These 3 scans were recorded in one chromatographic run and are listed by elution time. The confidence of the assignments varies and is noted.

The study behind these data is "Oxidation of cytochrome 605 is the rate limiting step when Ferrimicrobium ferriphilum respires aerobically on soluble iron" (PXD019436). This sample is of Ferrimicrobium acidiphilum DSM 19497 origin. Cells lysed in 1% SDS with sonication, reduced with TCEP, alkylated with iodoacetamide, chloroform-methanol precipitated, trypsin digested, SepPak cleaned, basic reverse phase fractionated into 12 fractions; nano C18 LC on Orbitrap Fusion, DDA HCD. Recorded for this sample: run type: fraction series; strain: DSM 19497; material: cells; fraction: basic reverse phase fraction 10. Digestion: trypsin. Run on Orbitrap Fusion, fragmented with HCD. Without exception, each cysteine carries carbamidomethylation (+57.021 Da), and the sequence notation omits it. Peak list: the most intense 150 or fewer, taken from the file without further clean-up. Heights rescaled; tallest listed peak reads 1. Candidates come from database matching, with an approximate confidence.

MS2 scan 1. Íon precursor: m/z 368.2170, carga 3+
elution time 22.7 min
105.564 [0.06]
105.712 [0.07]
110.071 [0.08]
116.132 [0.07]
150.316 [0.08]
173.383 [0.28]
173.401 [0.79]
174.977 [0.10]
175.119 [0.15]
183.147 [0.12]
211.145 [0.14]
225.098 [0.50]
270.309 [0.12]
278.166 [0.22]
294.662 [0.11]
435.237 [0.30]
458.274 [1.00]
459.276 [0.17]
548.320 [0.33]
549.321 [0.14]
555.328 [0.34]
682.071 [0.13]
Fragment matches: 458.274: y4, 225.098: b2, 555.328: y5, 548.320: b5, 435.237: b4, 278.166: y5^2, 459.276: y4 iso1, 175.119: y1, 549.321: b5 iso1, 211.145: internal PL, 110.071: H immonium
Assignment: SHPLLPPSVR - 0.99

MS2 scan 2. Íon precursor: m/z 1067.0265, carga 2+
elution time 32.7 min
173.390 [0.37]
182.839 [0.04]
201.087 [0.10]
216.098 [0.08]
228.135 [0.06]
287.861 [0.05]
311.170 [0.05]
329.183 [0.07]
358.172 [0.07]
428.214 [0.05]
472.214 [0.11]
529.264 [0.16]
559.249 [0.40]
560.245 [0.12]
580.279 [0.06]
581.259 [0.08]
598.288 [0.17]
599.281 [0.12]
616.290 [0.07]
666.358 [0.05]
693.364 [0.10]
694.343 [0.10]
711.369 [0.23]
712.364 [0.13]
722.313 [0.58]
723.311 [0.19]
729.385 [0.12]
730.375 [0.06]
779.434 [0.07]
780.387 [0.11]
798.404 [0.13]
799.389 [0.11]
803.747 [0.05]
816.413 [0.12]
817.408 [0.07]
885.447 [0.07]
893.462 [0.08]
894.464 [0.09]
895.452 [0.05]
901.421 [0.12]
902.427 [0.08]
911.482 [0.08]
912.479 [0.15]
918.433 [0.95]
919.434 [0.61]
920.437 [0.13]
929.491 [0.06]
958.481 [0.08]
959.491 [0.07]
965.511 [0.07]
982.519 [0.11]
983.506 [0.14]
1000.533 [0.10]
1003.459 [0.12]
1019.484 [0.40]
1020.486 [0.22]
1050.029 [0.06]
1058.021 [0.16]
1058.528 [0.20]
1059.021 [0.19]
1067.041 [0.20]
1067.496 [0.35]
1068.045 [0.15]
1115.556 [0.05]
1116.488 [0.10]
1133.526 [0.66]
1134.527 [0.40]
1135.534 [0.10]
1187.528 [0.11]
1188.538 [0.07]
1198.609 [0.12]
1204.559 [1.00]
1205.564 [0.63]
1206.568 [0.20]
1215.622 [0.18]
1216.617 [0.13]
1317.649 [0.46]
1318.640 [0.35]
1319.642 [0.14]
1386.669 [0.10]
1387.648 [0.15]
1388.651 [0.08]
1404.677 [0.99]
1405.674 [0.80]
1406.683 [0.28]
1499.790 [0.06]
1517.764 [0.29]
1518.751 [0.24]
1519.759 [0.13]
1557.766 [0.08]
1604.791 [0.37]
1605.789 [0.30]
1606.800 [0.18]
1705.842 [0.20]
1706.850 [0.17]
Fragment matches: 1204.559: y11, 1404.677: y13, 918.433: y8, 1405.674: y13 iso1, 1133.526: y10, 1205.564: y11 iso1, 919.434: y8 iso1, 722.313: y6, 1317.649: y12, 1019.484: y9, 1134.527: y10 iso1, 559.249: y5, 1604.791: y15, 1605.789: y15 iso1, 1517.764: y14, 1406.683: y13 iso2, 711.369: b7-H2O, 1020.486: y9 iso1, 1058.528: p-H2O^2 iso1, 1705.842: y16, 1206.568: y11 iso2, 1059.021: p-H2O^2 iso2, 723.311: y6 iso1, 1215.622: b12, 1606.800: y15 iso2, 1706.850: y16 iso1, 598.288: b6-H2O, 529.264: b5, 1058.021: p-H2O^2, 912.479: b9-NH3, 1387.648: y13-NH3, 983.506: b10-NH3, 798.404: b8-H2O, 920.437: y8 iso2, 1216.617: b12 iso1, 816.413: b8, 1198.609: b12-NH3, 729.385: b7, 799.389: b8-NH3, 982.519: b10-H2O, 472.214: y4, 1187.528: y11-NH3, 1386.669: y13-H2O, 1000.533: b10, 1116.488: y10-NH3, 201.087: b2, 1135.534: y10 iso2, 1557.766: b15-NH3, 911.482: b9-H2O, 1388.651: y13-NH3 iso1, 958.481: y18-NH3^2, 216.098: internal NT, 329.183: internal LNT, 1188.538: y11-NH3 iso1, 616.290: b6, 358.172: y3, 929.491: b9, 228.135: internal LN, 428.214: b4, 311.170: internal LNT-H2O
Assignment: AELNTSLSLANTPVYSNN(-nh3)NK - 0.30; AELNTSLSLANTPVYSNNN(-nh3)K - 0.30; AELNTSLSLANTPVYSN(-nh3)NNK - 0.15

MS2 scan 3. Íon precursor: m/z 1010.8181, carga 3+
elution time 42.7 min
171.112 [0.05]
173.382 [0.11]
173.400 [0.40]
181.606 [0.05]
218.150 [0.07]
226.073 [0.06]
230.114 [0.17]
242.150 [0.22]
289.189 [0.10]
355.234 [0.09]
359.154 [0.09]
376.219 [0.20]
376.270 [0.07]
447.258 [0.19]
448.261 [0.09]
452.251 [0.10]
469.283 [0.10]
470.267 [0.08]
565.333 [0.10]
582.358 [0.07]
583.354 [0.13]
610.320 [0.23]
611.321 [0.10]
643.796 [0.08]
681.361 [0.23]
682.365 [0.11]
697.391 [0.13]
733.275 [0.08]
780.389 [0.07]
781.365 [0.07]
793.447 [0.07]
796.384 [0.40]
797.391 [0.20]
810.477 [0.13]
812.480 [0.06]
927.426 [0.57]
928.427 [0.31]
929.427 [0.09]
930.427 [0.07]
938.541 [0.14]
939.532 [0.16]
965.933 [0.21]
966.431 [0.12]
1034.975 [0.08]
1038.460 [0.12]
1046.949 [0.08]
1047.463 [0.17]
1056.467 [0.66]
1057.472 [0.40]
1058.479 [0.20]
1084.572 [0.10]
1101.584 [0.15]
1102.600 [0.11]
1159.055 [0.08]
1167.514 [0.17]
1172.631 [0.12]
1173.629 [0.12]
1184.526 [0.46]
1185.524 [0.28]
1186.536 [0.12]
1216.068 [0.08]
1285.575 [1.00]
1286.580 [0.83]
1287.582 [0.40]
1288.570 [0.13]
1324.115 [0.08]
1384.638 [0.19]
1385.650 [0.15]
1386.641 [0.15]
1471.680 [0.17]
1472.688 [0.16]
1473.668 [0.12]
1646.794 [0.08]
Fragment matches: 1285.575: y12, 1286.580: y12 iso1, 1056.467: y10, 927.426: y9, 1184.526: y11, 1057.472: y10 iso1, 796.384: y8, 1287.582: y12 iso2, 928.427: y9 iso1, 1185.524: y11 iso1, 610.320: y6, 681.361: y7, 242.150: b3, 1058.479: y10 iso2, 376.219: y4, 797.391: y8 iso1, 447.258: y5, 1384.638: y13, 1471.680: y14, 230.114: internal TQ, 1167.514: y22^2, 1472.688: y14 iso1, 1101.584: b10, 1385.650: y13 iso1, 938.541: b9, 583.354: b6, 697.391: b7, 810.477: b8, 1038.460: y10-H2O, 1172.631: b11, 1186.536: y11 iso2, 1173.629: b11 iso1, 682.365: y7 iso1, 565.333: b6-H2O, 452.251: b5-H2O, 1084.572: b10-NH3, 611.321: y6 iso1, 289.189: y3, 359.154: internal TQE, 355.234: b4, 929.427: y9 iso2, 448.261: y5 iso1, 470.267: b5, 1046.949: y20^2, 1646.794: b16, 930.427: y9 iso3, 218.150: y2, 793.447: b8-NH3, 171.112: b2
Assignment: GLALN(deam)LNLQYAN(deam)GNTSVTQEMDAYASAAK - 0.55; GLALNLN(deam)LQYAN(deam)GNTSVTQEMDAYASAAK - 0.30; GLALN(deam)LNLQYANGN(deam)TSVTQEMDAYASAAK - 0.05